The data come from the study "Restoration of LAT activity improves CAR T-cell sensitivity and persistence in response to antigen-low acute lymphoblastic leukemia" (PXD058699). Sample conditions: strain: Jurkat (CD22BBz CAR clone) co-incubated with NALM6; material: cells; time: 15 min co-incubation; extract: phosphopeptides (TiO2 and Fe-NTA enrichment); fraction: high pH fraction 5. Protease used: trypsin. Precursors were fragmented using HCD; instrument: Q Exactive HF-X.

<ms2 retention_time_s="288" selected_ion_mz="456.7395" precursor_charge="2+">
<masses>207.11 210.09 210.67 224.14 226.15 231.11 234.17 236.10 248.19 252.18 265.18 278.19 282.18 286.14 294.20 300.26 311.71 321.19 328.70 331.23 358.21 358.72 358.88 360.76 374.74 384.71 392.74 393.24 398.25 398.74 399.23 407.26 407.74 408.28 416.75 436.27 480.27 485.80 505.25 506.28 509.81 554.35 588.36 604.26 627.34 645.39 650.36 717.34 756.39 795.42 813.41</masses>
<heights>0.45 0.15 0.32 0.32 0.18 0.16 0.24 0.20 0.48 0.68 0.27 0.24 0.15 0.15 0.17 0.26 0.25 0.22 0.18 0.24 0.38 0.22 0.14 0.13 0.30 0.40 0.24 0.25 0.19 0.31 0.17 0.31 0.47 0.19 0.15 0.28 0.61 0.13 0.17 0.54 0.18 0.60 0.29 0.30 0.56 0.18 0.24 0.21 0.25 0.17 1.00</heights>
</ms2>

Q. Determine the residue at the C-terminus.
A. That is lysine (K).

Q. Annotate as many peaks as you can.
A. 813.41 = y8 | 480.27 = y5 | 627.34 = y6 | 265.18 = y2 | 393.24 = y4 | 756.39 = y7 | 286.14 = b3

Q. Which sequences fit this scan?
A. VGEFSGANK(+4) - 0.99

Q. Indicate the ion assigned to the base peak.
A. Peak at m/z 813.41, assigned y8: the last 8 residues (GEFSGANK), charge 1+.

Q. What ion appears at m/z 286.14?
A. Ion b3 is the peak at m/z 286.14: the first 3 residues (VGE), charge 1+.